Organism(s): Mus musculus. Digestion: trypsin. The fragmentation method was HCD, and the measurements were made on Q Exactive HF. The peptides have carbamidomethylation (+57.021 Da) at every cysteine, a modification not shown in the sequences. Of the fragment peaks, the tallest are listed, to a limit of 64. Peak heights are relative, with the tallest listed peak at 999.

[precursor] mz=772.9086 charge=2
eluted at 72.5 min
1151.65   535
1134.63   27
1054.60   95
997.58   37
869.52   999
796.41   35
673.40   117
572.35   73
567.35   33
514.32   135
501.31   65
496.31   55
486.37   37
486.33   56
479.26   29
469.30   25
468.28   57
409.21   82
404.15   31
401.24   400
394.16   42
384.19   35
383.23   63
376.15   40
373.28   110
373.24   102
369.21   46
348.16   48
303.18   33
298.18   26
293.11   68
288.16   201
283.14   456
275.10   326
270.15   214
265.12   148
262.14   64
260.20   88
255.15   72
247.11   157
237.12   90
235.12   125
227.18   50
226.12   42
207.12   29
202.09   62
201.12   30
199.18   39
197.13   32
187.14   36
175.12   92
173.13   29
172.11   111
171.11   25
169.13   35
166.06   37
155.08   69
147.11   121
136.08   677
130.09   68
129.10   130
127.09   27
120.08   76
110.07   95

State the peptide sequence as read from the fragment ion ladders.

The 2+ precursor ion, m/z 772.9086, has neutral mass 1543.803 Da.

y ions in order from the C-terminus, measured from water plus a proton (19.018):
y1 175.12: +156.10 = R
y2 303.18: +128.06 = Q
y4 501.31: +198.13 = a gap consistent with V + V
y5 572.35: +71.04 = A
y6 673.40: +101.05 = T
y8 869.52: +196.12 = a gap, perhaps P + V
y9 997.58: +128.06 = Q
y10 1054.60: +57.02 = G
y11 1151.65: +97.05 = P
The last y ion falls 393.16 short of MH+, which corresponds to an unassigned stretch

b ions, from the N-terminus, starting at a proton (1.007):
b2 293.11: +292.10 = a gap, perhaps E + Y
b3 394.16: +101.05 = T

These singly charged ions give only part of the sequence: {292.10}TPGQ{196.12}TA{198.13}QR.

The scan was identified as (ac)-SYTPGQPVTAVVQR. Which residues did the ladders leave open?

- (ac)-SY: calculated 292.106, observed 292.10
- PV: calculated 196.121, observed 196.12
- VV: calculated 198.137, observed 198.13
Peptide mass: 1543.799 Da (calculated).

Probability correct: 0.99
Labelled peaks: [(175.12, "y(1) +R"), (303.18, "y(2) +Q"), (501.31, "y(4) +VV"), (572.35, "y(5) +A"), (673.40, "y(6) +T"), (869.52, "y(8) +PV"), (997.58, "y(9) +Q"), (1054.60, "y(10) +G"), (1151.65, "y(11) +P"), (293.11, "b(2) +(ac)-SY"), (394.16, "b(3) +T"), (1134.63, "y(11)-NH3"), (275.10, "b(2)-H2O"), (376.15, "b(3)-H2O"), (265.12, "a(2)"), (127.09, "int(PG-CO)"), (155.08, "int(PG)"), (169.13, "int(PV-CO)"), (171.11, "int(AV)"), (173.13, "int(VT-CO)"), (197.13, "int(PV)"), (201.12, "int(VT)"), (226.12, "int(QP)"), (283.14, "int(PGQ)"), (298.18, "int(PVT)"), (369.21, "int(PVTA)"), (384.19, "int(TPGQ)"), (468.28, "int(PVTAV)"), (479.26, "int(PGQPV)"), (567.35, "int(PVTAVV)"), (136.08, "Y immonium")]